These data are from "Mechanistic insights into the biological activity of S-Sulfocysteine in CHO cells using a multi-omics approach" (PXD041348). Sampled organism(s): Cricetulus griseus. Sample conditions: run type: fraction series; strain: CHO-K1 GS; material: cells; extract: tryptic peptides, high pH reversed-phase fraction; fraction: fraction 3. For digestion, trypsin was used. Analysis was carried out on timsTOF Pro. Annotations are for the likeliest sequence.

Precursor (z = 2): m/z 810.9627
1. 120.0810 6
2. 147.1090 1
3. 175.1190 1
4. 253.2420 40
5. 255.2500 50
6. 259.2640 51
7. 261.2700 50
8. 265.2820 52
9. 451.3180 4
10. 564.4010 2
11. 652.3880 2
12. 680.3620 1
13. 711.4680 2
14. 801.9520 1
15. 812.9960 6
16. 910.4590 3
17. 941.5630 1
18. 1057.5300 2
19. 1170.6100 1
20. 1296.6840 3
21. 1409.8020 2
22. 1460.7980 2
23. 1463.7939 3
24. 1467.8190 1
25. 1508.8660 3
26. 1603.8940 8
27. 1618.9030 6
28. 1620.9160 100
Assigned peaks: 451.32 (y1), 564.40 (y2), 711.47 (y3), 941.56 (y5), 680.36 (b3), 910.46 (b5), 1057.53 (b6), 1170.61 (b7), 801.95 (precursor-H2O²⁺), 1620.92 (precursor), 120.08 (imm(F))
Candidate: [TMTpro]-NFNETFLK[TMTpro]
Conf.: fairly high
Mods: a TMTpro tag on the N-terminus and a TMTpro tag on K8
Elemental formula: C63[13C]14H119N13[15N]4O20
Error: -3.7 ppm
Intensity explained: 30%
Bond coverage: 4 of 7
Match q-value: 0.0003
Measured neutral mass: 1619.911 Da